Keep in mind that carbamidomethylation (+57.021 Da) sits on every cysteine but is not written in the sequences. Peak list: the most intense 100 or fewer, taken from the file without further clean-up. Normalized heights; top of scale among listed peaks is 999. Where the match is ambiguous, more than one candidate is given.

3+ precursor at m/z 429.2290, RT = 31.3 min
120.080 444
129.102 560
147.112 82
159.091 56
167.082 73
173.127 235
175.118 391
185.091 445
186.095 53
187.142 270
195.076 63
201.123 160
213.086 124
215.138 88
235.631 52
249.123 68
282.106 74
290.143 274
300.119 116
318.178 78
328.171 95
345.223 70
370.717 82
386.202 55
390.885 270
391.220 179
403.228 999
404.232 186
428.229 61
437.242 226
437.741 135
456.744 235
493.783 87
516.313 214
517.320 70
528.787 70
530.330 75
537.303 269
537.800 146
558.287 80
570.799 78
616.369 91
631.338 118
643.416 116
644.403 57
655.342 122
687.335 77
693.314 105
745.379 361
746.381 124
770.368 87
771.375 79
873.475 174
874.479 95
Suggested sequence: DPSIKNDLLDR
Chance of being right: 99%
PTMs: none
Formula: C54H92N16O20
Share of listed intensity explained: 68%
Cleavages seen: 10 of 10
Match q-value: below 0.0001
From protein: BTB domain-containing protein (ivns-1, Q21854)
Residues: 73-83
Organism: Caenorhabditis elegans
Identified fragments: y3 at 403.228, a2 at 185.091, y1 at 175.118, y6 at 745.379, y2 at 290.143, y10³⁺ at 390.885, y9²⁺ at 537.303, int. SI-CO at 173.127, y7²⁺ at 437.242, y4 at 516.313, y3 isotope at 404.232, y10³⁺ isotope at 391.220, y7 at 873.475, int. SI at 201.123, y9²⁺ isotope at 537.800, y7²⁺ isotope at 437.741, b2 at 213.086, y6 isotope at 746.381, b6 at 655.342, y5 at 631.338, b3 at 300.119, b6²⁺ at 328.171, y7 isotope at 874.479, b7 at 770.368, y8²⁺ at 493.783, b7 isotope at 771.375, b3-H2O at 282.106, y4 isotope at 517.320, y9-NH3²⁺ at 528.787, b2-H2O at 195.076, y3-NH3 at 386.202, a2 isotope at 186.095

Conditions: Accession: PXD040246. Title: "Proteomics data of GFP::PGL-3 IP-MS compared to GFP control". Sample organism: Caenorhabditis elegans. The sample: material: embryos; treatment: heat stress (26 °C); extract: GFP-Trap immunoprecipitation. Digest: trypsin. Which instrument and fragmentation? Orbitrap Exploris 480 and HCD.